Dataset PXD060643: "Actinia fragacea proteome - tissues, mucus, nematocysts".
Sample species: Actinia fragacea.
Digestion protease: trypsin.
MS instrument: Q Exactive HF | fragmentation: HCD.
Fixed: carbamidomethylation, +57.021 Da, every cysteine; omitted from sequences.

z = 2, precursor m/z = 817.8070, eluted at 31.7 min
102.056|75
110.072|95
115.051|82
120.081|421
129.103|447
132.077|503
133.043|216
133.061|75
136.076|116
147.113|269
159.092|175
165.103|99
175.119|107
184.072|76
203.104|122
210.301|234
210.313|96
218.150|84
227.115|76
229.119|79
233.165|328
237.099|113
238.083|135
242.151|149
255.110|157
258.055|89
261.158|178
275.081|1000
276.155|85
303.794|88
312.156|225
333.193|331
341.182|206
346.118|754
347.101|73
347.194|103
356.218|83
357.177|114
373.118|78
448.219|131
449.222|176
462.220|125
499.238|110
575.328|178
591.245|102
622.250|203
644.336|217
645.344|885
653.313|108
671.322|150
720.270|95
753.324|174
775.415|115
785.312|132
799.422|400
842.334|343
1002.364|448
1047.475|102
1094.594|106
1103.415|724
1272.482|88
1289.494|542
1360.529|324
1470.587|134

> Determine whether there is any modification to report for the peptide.
No, none to report.

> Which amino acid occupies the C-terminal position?
K = lysine.

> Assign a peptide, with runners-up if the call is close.
NCAWTCGYCDAEK - 99%

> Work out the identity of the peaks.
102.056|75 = imm E
110.072|95 = none
115.051|82 = none
120.081|421 = none
129.103|447 = y1-H2O
132.077|503 = none
133.043|216 = imm C(cam)
133.061|75 = none
136.076|116 = imm Y
147.113|269 = y1
159.092|175 = imm W
165.103|99 = none
175.119|107 = none
184.072|76 = none
203.104|122 = none
210.301|234 = none
210.313|96 = none
218.150|84 = none
227.115|76 = none
229.119|79 = none
233.165|328 = none
237.099|113 = none
238.083|135 = none
242.151|149 = none
255.110|157 = none
258.055|89 = b2-NH3
261.158|178 = none
275.081|1000 = b2
276.155|85 = y2
303.794|88 = none
312.156|225 = none
333.193|331 = none
341.182|206 = none
346.118|754 = b3
347.101|73 = internal-CDA
347.194|103 = y3
356.218|83 = none
357.177|114 = none
373.118|78 = none
448.219|131 = none
449.222|176 = none
462.220|125 = y4
499.238|110 = none
575.328|178 = none
591.245|102 = none
622.250|203 = y5
644.336|217 = none
645.344|885 = none
653.313|108 = none
671.322|150 = none
720.270|95 = none
753.324|174 = none
775.415|115 = none
785.312|132 = y6
799.422|400 = none
842.334|343 = y7
1002.364|448 = y8
1047.475|102 = none
1094.594|106 = none
1103.415|724 = y9
1272.482|88 = none
1289.494|542 = y10
1360.529|324 = y11
1470.587|134 = none

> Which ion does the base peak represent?
For m/z 275.081, the assignment is b2: the first 2 residues (NC), charge 1+.